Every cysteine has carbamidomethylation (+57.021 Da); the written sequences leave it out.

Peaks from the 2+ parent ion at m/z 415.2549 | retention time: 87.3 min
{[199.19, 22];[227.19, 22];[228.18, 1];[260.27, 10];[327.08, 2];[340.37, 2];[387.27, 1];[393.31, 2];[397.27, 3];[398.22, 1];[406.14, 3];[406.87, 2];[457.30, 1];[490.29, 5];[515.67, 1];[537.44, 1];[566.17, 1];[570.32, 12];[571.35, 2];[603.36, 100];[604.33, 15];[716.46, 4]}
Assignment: LLLDDIK
Match confidence: very strong
Mods: none
Calculated mass: 828.4957 Da
Mass error: -0.5 ppm
Cleavages seen: 4 of 6
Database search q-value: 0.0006
Precursor neutral mass: 828.495 Da
Residues whose order the peaks leave open: I6-K7
Matched peaks:
{[199.19, 22] = a2;[227.19, 22] = b2;[228.18, 1] = none;[260.27, 10] = y2;[327.08, 2] = none;[340.37, 2] = b3;[387.27, 1] = none;[393.31, 2] = none;[397.27, 3] = none;[398.22, 1] = none;[406.14, 3] = precursor-H2O^2+;[406.87, 2] = none;[457.30, 1] = none;[490.29, 5] = y4;[515.67, 1] = none;[537.44, 1] = none;[566.17, 1] = none;[570.32, 12] = b5;[571.35, 2] = b5 13C;[603.36, 100] = y5;[604.33, 15] = y5 13C;[716.46, 4] = y6}

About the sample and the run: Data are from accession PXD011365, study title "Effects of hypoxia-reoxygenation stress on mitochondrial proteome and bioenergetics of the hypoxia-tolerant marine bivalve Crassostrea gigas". Sample organism: Magallana gigas. Experimental condition: material: gill mitochondria; extract: phosphoprotein-enriched mitochondrial proteins. Peptides were generated by digestion with trypsin. Peptides were fragmented with CID. MS2 resolution: low (0.5 m/z tolerance).